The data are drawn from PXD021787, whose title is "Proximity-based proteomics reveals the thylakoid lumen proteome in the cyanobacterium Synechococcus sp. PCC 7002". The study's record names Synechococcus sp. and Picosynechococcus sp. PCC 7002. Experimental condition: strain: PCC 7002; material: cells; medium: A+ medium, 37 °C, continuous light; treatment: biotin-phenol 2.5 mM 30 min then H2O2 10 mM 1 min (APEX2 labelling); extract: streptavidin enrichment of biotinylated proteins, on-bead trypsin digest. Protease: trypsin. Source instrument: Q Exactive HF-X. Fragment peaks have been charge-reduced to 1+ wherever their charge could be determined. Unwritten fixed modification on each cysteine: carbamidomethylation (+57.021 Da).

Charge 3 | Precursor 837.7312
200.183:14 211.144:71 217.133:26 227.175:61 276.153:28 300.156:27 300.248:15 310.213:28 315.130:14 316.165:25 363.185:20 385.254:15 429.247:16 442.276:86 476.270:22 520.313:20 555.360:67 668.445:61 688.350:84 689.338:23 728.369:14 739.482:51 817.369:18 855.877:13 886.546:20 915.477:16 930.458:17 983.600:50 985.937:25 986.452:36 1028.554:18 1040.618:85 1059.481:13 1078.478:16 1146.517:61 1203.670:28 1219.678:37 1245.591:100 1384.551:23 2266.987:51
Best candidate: IIENAPYDSVEDVLNIPDLSEK, carrying a calcium ion in place of two protons (+37.947 Da) at an undetermined site - strong, 90%
Source protein: Photosystem II extrinsic protein U (psbU, P74765) | Measured neutral mass: 2510.172 Da
Annotated peaks: 276.153 = y2, 363.185 = y3, 476.270 = y4, 688.350 = y6, 915.477 = y8, 1028.554 = y9, 855.877 = y15++, 985.937 = y17++, 1078.478 = y19++, 227.175 = b2, 1384.551 = b12, 2266.987 = y20-H2O, 986.452 = b9-NH3, 315.130 = internal ENA